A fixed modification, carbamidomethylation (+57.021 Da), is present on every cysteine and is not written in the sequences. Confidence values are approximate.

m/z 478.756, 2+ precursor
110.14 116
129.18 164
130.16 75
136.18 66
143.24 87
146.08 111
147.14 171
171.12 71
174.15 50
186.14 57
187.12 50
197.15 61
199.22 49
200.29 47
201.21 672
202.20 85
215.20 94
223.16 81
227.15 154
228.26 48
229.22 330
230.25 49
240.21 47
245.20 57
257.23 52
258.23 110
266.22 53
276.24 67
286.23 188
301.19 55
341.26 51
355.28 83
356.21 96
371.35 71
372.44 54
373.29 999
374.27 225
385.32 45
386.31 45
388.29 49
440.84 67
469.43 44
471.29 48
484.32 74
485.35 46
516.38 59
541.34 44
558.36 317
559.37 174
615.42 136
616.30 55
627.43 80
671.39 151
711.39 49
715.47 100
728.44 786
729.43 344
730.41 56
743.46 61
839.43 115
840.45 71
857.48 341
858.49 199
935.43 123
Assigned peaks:
| m/z | ion |
|---|---|
| 147.14 | y1 |
| 276.24 | y2 |
| 373.29 | y3 |
| 558.36 | y5 |
| 671.39 | y6 |
| 728.44 | y7 |
| 857.48 | y8 |
| 229.22 | b2 |
| 286.23 | b3 |
| 129.18 | y1-18 |
| 355.28 | y3-18 |
| 356.21 | y3-17 |
| 484.32 | y4-17 |
| 541.34 | y5-17 |
| 711.39 | y7-17 |
| 839.43 | y8-18 |
| 201.21 | a2 |
| 258.23 | a3 or y2-18 |
| 374.27 | y3 13C |
| 729.43 | y7 13C |
| 858.49 | y8 13C |
Sequence: VEGIGQPEK
Probability: 99%
Other contenders: n/a
Chemical formula: C41H69N11O15; Intensity explained: 64%; Backbone bonds with an ion: 7 of 8; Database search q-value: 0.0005; Organism: Homo sapiens; Measured neutral mass: 955.497 Da; Residues whose order the peaks leave open: G5-Q6

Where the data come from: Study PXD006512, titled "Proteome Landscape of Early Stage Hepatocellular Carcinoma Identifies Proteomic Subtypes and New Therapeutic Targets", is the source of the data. Origin (species): Homo sapiens. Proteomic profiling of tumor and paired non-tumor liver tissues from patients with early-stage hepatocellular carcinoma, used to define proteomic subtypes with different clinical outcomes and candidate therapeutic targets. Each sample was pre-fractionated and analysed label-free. Proteolysis was carried out with trypsin. Note that the data were acquired on Orbitrap Fusion with HCD fragmentation. MS2 resolution: low (0.5 m/z tolerance).